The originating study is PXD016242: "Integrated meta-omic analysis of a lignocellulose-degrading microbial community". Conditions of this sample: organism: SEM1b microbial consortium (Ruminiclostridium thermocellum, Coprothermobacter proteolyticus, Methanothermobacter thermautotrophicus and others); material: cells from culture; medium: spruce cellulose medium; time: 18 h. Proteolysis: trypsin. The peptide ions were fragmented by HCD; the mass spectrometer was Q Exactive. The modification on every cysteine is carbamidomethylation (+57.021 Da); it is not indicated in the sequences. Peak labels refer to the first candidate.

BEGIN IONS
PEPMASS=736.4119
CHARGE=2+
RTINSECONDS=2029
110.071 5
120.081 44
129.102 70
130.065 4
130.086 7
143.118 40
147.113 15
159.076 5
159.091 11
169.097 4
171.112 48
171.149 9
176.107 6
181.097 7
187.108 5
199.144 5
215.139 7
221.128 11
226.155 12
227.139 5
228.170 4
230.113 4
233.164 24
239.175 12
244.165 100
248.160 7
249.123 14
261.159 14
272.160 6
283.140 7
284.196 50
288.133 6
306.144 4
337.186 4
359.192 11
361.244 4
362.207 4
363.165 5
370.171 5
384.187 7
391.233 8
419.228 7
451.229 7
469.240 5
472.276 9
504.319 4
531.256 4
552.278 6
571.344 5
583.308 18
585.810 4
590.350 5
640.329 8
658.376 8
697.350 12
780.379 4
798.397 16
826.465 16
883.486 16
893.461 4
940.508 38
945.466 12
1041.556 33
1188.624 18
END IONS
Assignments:
y1 +K: 147.113
y2 +P: 244.165
y3 +D: 359.192
y4 +L: 472.276
y5 +V: 571.344
y6 +S: 658.376
y8 +PA: 826.465
y9 +G: 883.486
y10 +G: 940.508
y11 +T: 1041.556
y12 +F: 1188.624
b2 +GI: 171.112
b3 +I: 284.196
y1-H2O: 129.102
y1-NH3: 130.086
y2-H2O: 226.155
y2-NH3: 227.139
y12-H2O 2+: 585.810
a2: 143.118
internal-TG: 159.076
internal-PA: 169.097
internal-SV: 187.108
internal-FT-CO: 221.128
internal-IF-CO: 233.164
internal-FT: 249.123
internal-IF: 261.159
internal-GGPA: 283.140
internal-FTG-H2O: 288.133
internal-FTG: 306.144
internal-IFT: 362.207
internal-FTGG: 363.165
internal-IFTG: 419.228
internal-PASVLD: 583.308
immonium F: 120.081
Peptide call: GIIFTGGPASVLDPK
Est. probability: 99%
Theoretical neutral mass: 1470.8082 Da
Precursor error: +0.7 ppm
Share of listed intensity explained: 77%
Bonds covered: 12 of 14
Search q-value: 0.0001
Protein: GMP synthase [glutamine-hydrolyzing] (guaA, A3DCD4)
Position in protein: 49-63
Order not fixed by the main ion series: G1-I2, P8-A9